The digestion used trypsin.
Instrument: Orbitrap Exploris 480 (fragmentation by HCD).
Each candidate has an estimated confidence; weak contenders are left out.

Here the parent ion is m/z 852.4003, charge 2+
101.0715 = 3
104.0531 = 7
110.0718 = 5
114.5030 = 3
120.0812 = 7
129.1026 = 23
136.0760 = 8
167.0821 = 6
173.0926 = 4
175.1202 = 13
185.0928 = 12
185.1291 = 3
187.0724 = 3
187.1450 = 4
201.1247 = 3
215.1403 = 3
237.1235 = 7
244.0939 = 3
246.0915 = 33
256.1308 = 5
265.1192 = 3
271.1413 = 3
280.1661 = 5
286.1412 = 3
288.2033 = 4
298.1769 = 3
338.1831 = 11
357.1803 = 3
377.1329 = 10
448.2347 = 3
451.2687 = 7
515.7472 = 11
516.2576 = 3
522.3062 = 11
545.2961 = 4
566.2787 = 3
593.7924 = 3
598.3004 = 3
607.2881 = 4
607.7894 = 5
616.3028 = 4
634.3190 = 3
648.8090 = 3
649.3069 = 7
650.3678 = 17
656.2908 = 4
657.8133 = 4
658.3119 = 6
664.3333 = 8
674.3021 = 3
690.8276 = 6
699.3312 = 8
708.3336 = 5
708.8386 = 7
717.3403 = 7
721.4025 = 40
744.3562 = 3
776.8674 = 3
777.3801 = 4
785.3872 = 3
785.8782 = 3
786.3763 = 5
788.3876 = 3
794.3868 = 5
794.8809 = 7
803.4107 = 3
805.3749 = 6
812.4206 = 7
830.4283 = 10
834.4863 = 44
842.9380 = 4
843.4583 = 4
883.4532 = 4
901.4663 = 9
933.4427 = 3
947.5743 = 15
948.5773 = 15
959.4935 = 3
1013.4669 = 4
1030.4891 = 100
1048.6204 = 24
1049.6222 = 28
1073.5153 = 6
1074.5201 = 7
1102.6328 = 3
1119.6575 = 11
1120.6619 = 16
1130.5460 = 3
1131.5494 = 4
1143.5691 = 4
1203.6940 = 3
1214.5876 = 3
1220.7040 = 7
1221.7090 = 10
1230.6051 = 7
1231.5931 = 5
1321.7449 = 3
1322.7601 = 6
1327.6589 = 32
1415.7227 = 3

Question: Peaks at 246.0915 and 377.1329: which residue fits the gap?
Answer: The step is 131.0414; methionine (M) has residue mass 131.0405 and matches it.

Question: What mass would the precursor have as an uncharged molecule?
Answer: Take the m/z, subtract 1.00728, multiply what remains by 2, and you get 1702.786 Da.

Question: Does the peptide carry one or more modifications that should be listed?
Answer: Negative.

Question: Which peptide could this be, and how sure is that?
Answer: MNMPSIPQGNWSWR
Conf.: 99%

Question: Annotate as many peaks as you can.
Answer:
  175.1202 y1
  448.2347 y3
  805.3749 y6
  933.4427 y7
  1030.4891 y8
  515.7472 y8++
  1143.5691 y9
  1230.6051 y10
  1327.6589 y11
  664.3333 y11++
  246.0915 b2
  377.1329 b3
  674.3021 b6
  616.3028 y4-H2O
  1013.4669 y8-NH3
  607.2881 y10-NH3++
  656.2908 b6-H2O
  280.1661 int. PSI-H2O
  298.1769 int. PSI
  101.0715 Q immonium
  104.0531 M immonium
  607.7894 y10-NH3++ 13C

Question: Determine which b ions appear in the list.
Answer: b2, b3 and b6.

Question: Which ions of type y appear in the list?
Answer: y1, y3, y6, y7, y8, y9, y10 and y11.

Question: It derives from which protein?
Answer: 4-alpha-glucanotransferase (malQ, Q726G0, Nitratidesulfovibrio vulgaris), residues 466 to 479.